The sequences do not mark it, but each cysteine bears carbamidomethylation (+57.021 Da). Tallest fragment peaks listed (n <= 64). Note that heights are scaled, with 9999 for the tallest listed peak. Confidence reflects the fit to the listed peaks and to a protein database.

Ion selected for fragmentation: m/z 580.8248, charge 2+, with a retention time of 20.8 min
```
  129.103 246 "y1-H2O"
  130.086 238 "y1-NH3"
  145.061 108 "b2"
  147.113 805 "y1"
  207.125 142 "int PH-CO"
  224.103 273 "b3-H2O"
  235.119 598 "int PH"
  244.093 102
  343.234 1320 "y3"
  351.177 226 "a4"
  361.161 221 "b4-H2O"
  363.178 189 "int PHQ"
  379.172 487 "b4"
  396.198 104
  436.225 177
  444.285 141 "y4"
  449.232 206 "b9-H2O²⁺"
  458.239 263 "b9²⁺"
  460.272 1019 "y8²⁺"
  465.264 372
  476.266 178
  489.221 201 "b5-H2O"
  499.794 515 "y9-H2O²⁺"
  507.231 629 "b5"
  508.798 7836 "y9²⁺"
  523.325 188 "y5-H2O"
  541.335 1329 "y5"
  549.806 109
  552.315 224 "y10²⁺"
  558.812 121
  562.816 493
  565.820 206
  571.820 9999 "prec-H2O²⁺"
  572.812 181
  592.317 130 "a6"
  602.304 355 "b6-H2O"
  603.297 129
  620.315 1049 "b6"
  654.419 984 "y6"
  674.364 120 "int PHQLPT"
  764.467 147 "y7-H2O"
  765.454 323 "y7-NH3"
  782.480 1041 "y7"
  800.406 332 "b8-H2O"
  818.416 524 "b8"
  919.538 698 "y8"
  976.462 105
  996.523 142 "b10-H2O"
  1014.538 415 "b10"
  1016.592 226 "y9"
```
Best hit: GSPHQLPTPVK
Reliability: firm, 99%
Mods: none | Molecular formula: C52H85N15O15 | Calculated monoisotopic mass: 1159.6350 Da | Error: +0.1 ppm | Backbone bonds with an ion: 10 of 10 | Measured neutral mass: 1159.635 Da | Order not fixed by the main ion series: none

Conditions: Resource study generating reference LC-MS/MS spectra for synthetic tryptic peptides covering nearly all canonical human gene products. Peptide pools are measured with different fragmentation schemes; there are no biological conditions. Recorded for this sample: run type: standard. Fragmentation was carried out by HCD. The sample consists of synthetic peptides.